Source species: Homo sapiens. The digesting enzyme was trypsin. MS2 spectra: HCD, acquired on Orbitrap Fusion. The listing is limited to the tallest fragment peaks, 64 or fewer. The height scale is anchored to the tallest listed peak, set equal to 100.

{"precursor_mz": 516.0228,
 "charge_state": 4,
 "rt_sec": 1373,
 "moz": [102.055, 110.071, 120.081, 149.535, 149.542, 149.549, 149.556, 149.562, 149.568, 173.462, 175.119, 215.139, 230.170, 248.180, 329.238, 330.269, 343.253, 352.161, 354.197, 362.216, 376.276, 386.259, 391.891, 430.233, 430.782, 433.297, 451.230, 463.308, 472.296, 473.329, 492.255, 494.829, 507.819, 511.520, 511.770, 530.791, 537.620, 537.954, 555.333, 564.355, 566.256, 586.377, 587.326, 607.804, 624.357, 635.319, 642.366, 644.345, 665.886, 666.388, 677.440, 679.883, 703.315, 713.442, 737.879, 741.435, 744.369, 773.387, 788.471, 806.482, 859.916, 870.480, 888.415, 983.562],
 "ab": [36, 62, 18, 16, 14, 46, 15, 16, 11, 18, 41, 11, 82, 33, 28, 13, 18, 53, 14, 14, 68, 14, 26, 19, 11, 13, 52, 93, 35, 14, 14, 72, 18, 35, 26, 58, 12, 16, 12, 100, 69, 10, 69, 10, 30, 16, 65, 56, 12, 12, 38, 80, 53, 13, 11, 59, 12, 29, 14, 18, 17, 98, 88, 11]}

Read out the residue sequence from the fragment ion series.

Precursor m/z = 516.0228, charge = 4+, neutral mass = 2060.062 Da.

The y ladder begins at 19.018 (water plus a proton) and is read from the C-terminus:
y1 175.119: +156.101 = R
y3 451.230: +276.111 = a gap (could be E + F, in either order)
y4 566.256: +115.026 = D
y5 703.315: +137.059 = H
From the last y ion to the whole peptide (MH+): 1357.75 = a gap, not read here

In the b series, reading runs from the N-terminus and begins at a proton (1.007):
b1 343.253: +342.246 = L/I with the terminal +229.16
b2 472.296: +129.043 = E
b3 587.326: +115.030 = D
b4 644.345: +57.019 = G
b5 773.387: +129.042 = E
b6 888.415: +115.028 = D

Between the cleavages of b 888.415 and y 703.315, by the precursor mass: 470.35 = a gap (could be K(+229.16) + L/I, in either order)

What the steps support is (tmt)-LEDGED[470.35]HD[276.111]R; they leave the rest open. L stands for leucine or isoleucine, which have the same mass.

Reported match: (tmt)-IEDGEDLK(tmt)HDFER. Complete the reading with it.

470.35 = LK(tmt) (calculated 470.342)
276.111 = FE (calculated 276.111)
Whole peptide: calculated 2060.058 Da, measured 2060.062.

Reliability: 0.99
Peak identities: {"y(1)": 175.119, "y(3)": 451.230, "y(4)": 566.256, "y(5)": 703.315, "y(5)^2+": 352.161, "y(6)^2+": 530.791, "y(6)^3+": 354.197, "y(7)^3+": 391.891, "y(8)^3+": 430.233, "y(10)^2+": 737.879, "y(10)^3+": 492.255, "y(12)^2+": 859.916, "b(1)": 343.253, "b(2)": 472.296, "b(3)": 587.326, "b(4)": 644.345, "b(5)": 773.387, "b(6)": 888.415, "b(8)^2+": 679.883, "b(10)^3+": 537.620, "parent-18^4+": 511.520, "parent-17^4+": 511.770, "int DLK(tmt)": 586.377, "imm(E)": 102.055, "imm(H)": 110.071, "imm(F)": 120.081, "whole tag": 230.170, "b(10)^3+ 13C": 537.954}
Apparently also in the isolation window: (tmt)-VPESVELTSK(tmt) (3+, m/z 516.31): y(1) 376.276, y(2) 463.308, b(3) 555.333, y(3) 564.355, b(4) 642.366, y(4) 677.440, b(5) 741.435, y(5) 806.482, b(6) 870.480, b(7) 983.562